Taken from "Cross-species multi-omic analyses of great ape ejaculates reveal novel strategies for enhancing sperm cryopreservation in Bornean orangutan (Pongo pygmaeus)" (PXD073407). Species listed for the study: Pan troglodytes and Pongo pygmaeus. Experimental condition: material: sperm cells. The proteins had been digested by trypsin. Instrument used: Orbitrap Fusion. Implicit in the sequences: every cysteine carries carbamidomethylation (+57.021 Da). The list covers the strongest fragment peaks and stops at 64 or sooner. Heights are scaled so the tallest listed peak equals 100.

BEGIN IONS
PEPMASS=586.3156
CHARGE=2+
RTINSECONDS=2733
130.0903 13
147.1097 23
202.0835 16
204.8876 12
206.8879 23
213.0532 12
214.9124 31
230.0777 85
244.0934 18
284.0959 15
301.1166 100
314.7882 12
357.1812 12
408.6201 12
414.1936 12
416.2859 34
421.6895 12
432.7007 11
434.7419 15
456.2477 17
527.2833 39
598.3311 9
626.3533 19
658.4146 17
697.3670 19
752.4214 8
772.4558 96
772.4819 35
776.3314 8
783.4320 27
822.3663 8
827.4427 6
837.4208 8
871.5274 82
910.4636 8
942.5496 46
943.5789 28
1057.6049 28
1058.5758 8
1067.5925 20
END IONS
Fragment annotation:
| m/z | ion |
|---|---|
| 416.29 | y4 |
| 658.41 | y6 |
| 772.46 | y7 |
| 871.53 | y8 |
| 942.55 | y9 |
| 1057.60 | y10 |
| 230.08 | b2 |
| 301.12 | b3 |
| 213.05 | b2-NH3 |
| 837.42 | b8-H2O |
| 202.08 | a2 |
| 244.09 | NE internal |
| 456.25 | VNEI internal |
Matches:
1) NDAVNEIVAVK 99%
Precursor error: -6.7 ppm
Share of listed intensity explained: 56%
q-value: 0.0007
Source protein: PATE1 isoform 1 (PATE1, A0A6D2WAS5)
Residues: 27-37
Order not shown by the fragments: E6-I7, V8-K11